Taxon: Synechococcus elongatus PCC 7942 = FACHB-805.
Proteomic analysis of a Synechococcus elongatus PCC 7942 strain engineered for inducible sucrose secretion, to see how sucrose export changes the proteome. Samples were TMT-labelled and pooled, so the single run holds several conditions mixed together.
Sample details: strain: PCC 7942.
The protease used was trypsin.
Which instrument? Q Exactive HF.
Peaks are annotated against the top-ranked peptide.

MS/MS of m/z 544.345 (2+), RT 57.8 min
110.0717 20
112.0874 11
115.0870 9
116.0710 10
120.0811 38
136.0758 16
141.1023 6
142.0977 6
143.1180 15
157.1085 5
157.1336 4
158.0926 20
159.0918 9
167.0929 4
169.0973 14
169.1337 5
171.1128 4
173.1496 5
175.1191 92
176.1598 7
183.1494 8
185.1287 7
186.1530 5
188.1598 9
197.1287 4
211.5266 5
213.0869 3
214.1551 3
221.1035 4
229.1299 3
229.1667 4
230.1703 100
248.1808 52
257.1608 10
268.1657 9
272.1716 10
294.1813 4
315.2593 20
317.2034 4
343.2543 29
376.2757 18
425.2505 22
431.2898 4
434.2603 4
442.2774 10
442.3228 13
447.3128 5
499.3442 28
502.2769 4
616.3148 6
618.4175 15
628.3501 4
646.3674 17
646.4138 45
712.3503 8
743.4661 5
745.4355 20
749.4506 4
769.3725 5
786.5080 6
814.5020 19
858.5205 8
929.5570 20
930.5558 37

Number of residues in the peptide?
8 amino acid residues.

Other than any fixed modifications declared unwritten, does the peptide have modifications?
Yes, specifically a TMT 6/10/11-plex tag on the N-terminus.

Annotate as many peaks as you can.
y(1) = 175.1191, y(4) = 442.2774, y(6) = 646.3674, y(7) = 745.4355, b(1) = 343.2543, b(2) = 442.3228, b(3) = 499.3442, b(4) = 646.4138, b(5) = 743.4661, b(6) = 814.5020, y(1)-H2O = 157.1085, y(1)-NH3 = 158.0926, y(2)-NH3 = 257.1608, y(4)-NH3 = 425.2505, a(1) = 315.2593, a(4) = 618.4175, a(6) = 786.5080, internal-PA-CO = 141.1023, internal-AV-CO = 143.1180, internal-PA = 169.0973, internal-AV = 171.1128, internal-PAV = 268.1657, immonium R-NH3 = 112.0874, immonium F = 120.0811, intact tag = 230.1703

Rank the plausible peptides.
(tmt)-LVGFPAVR (firm)

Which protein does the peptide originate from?
Uncharacterized protein (Synpcc7942_0204, Q31RT3), residues 71 to 78.